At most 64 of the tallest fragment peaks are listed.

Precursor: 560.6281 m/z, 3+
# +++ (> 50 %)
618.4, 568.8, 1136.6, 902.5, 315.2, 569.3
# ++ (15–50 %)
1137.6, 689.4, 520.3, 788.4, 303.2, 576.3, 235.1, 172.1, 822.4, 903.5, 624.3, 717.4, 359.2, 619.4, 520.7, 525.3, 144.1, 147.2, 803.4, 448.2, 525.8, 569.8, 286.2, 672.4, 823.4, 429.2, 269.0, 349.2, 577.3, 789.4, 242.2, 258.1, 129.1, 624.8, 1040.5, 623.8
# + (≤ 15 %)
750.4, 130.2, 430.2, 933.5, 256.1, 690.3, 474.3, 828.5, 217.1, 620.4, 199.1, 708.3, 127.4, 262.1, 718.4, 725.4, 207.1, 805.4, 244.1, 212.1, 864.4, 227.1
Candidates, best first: {"NGMLQPHNVIFNPAK": "almost certain"}
Modifications: none | Molecular formula: C75H118N22O20S | Explained intensity: 45% | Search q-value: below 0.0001 | Protein match: Plastocyanin (Tery_2563, Q111R2) | Position in protein: 64-78 | Taxon: Trichodesmium erythraeum | Residues whose order the peaks leave open: N1-G2, L4-Q5, P13-A14
Peak identities:
147.2,y1 +K
315.2,y3 +PA
429.2,y4 +N
576.3,y5 +F
689.4,y6 +I
788.4,y7 +V
902.5,y8 +N
520.3,y9^2 +H
1136.6,y10 +P
568.8,y10^2
172.1,b2 +NG
303.2,b3 +M
129.1,y1-H2O
672.4,y6-NH3
144.1,a2
577.3,y5 isotope
690.3,y6 isotope
789.4,y7 isotope
903.5,y8 isotope
1137.6,y10 isotope

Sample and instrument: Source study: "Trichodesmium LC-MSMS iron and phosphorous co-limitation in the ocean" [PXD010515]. The sample was obtained from Trichodesmium erythraeum IMS101. Recorded for this sample: strain: IMS101. Proteolysis: trypsin. What were the spectra measured on? Orbitrap Fusion. Low-resolution MS/MS; allow 0.5 m/z on fragment masses.